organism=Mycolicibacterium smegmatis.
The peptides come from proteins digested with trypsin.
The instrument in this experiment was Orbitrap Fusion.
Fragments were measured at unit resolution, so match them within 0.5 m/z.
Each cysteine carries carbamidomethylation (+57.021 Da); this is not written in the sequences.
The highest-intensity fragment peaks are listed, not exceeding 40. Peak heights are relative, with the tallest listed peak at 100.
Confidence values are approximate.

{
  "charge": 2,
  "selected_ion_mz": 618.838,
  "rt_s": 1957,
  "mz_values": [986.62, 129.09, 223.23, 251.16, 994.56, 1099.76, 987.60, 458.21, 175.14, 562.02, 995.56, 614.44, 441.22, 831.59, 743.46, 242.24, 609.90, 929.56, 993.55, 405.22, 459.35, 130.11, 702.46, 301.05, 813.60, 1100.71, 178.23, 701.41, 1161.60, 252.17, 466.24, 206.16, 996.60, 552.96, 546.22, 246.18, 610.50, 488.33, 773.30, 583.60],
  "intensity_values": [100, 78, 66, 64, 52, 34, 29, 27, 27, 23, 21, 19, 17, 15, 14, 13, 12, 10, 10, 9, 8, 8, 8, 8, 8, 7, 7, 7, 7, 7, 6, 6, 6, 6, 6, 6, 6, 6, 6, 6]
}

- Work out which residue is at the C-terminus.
  R (arginine).

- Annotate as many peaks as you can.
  {"175.14": "y_1", "458.21": "y_4", "614.44": "y_6", "743.46": "y_7", "929.56": "y_9", "986.62": "y_10", "1099.76": "y_11", "251.16": "b_2", "441.22": "y_4-NH3", "223.23": "a_2", "466.24": "a_5", "609.90": "prec-H2O(2+)", "459.35": "y_4+i", "987.60": "y_10+i", "1100.71": "y_11+i"}

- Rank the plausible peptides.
  HLGSVEGVPSVR
Reliability: 0.99
Could also be: -

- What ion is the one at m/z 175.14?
  m/z 175.14 is labelled y_1, which refers to the last residue (R), charge 1+.

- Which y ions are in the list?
  y1, y4, y6, y7, y9, y10 and y11.

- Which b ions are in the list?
  b2.